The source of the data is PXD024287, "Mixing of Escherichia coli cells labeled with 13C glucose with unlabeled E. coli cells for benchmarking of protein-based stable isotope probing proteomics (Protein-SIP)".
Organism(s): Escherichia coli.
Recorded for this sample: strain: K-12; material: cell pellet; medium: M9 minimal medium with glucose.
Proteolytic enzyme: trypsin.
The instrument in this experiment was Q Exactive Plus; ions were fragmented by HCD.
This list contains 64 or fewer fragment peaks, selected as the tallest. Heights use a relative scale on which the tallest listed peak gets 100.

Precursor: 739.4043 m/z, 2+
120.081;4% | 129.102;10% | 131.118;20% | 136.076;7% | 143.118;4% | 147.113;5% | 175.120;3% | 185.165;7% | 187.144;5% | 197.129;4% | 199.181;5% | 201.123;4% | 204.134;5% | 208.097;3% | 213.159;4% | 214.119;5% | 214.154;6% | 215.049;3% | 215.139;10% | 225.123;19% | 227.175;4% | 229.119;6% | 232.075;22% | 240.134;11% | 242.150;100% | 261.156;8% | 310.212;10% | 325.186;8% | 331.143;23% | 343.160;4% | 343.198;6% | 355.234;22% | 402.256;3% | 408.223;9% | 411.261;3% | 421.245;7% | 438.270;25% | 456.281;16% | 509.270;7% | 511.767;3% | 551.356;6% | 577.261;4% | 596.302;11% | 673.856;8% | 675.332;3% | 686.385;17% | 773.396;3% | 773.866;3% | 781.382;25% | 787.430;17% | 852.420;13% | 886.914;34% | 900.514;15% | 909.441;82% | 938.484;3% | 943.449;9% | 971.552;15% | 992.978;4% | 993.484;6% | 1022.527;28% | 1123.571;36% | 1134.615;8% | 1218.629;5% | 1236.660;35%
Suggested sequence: IQLTIGAGQSTFGGK
Confidence: confident
Monoisotopic mass: 1476.7936 Da | Organism: Escherichia coli | Neutral mass: 1476.794 Da
Fragment ions:
mz,ion
147.113,y1
204.134,y2
261.156,y3
408.223,y4
509.270,y5
596.302,y6
781.382,y8
852.420,y9
909.441,y10
1022.527,y11
511.767,y11²⁺
1123.571,y12
1236.660,y13
242.150,b2
355.234,b3
456.281,b4
129.102,y1-H2O
673.856,y14-H2O²⁺
225.123,b2-NH3
438.270,b4-H2O
551.356,b5-H2O
214.154,a2
187.144,internal LT-CO
197.129,internal LT-H2O
215.139,internal LT
325.186,internal QLT-H2O
343.198,internal QLT
120.081,immonium F